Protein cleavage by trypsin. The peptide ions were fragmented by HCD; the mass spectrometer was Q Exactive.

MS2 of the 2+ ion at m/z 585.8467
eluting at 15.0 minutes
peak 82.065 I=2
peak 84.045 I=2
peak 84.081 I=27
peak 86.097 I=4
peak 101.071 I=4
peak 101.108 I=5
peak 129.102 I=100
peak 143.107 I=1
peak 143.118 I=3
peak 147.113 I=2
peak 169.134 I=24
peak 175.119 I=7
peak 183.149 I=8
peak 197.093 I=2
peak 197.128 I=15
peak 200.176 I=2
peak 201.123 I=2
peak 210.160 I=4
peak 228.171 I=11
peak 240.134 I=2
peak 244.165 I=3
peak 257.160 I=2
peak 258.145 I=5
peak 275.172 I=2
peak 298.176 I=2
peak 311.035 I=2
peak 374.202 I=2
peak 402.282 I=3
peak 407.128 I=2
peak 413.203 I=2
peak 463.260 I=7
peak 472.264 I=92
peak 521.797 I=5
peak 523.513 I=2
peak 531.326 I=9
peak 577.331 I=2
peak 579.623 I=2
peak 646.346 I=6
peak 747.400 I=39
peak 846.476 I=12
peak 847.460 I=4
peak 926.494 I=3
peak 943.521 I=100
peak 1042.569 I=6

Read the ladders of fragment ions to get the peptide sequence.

The precursor has m/z 585.8467 and charge 2+, which gives a neutral mass of 1169.679 Da.

For the y series, read from the C-terminus and start from water plus a proton (19.018):
y1 175.119: +156.101 = R
y3 402.282: +227.163 = a gap, perhaps K + V
y4 531.326: +129.044 = E
y5 646.346: +115.020 = D
y6 747.400: +101.054 = T
y7 846.476: +99.076 = V
y8 943.521: +97.045 = P
The last y ion falls 227.17 short of MH+, which corresponds to a gap, perhaps K + V

These steps get as far as <gap 227.17>PVTDE<gap 227.163>R, leaving the gaps open.

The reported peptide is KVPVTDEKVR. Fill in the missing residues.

227.17 Da is KV, whose residues add up to 227.163.
227.163 Da is KV, whose residues add up to 227.163.
The whole peptide comes to 1169.677 Da, against 1169.679 measured.

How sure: almost certain
Identified fragments:
immonium E-H2O: 84.045
immonium K-NH3: 84.081
a1+: 101.108
internal VP-CO: 169.134
y1+: 175.119
internal VP: 197.128
a2+: 200.176
internal VT: 201.123
b2-H2O+: 210.160
b2+: 228.171
internal EK-H2O: 240.134
y2-NH3+: 257.160
internal EK: 258.145
internal PVT: 298.176
y6++: 374.202
y3+: 402.282
internal PVTD: 413.203
y8-H2O++: 463.260
y8++: 472.264
y9++: 521.797
y4+: 531.326
parent-NH3++: 577.331
y5+: 646.346
y6+: 747.400
y7+: 846.476
y8-NH3+: 926.494
y8+: 943.521